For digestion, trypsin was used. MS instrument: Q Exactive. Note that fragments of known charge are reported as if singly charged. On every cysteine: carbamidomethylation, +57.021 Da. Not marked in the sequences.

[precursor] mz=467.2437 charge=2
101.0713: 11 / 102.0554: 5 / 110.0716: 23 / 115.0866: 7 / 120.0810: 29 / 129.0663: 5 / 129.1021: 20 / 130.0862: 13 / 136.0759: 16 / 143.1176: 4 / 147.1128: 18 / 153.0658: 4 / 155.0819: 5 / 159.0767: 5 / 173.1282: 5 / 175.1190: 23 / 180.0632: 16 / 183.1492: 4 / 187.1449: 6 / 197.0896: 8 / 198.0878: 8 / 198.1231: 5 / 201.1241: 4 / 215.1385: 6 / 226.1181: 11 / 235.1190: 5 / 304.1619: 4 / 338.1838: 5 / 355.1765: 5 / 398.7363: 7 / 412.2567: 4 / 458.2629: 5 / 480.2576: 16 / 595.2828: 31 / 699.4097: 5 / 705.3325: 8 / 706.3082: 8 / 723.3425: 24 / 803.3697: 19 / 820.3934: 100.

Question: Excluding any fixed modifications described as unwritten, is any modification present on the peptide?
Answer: No reportable modification.

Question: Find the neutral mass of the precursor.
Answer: With 1.00728 as the proton mass, (m/z − 1.00728) × 2 = 932.473 Da.

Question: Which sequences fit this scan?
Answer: IPQDAAYR
Confidence: confident, 99%

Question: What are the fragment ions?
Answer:
  820.3934 y_7
  595.2828 y_5
  723.3425 y_6
  175.1190 y_1
  803.3697 y_7-NH3
  480.2576 y_4
  136.0759 Imm-Y
  226.1181 internal-PQ
  101.0713 Imm-Q
  706.3082 y_6-NH3
  705.3325 y_6-H2O
  338.1838 y_2
  198.1231 internal-PQ-CO
  183.1492 a_2

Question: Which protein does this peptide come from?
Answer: NADH dehydrogenase [ubiquinone] 1 alpha subcomplex subunit 5 (ndufa5, Q5BJA2), residues 38 to 45.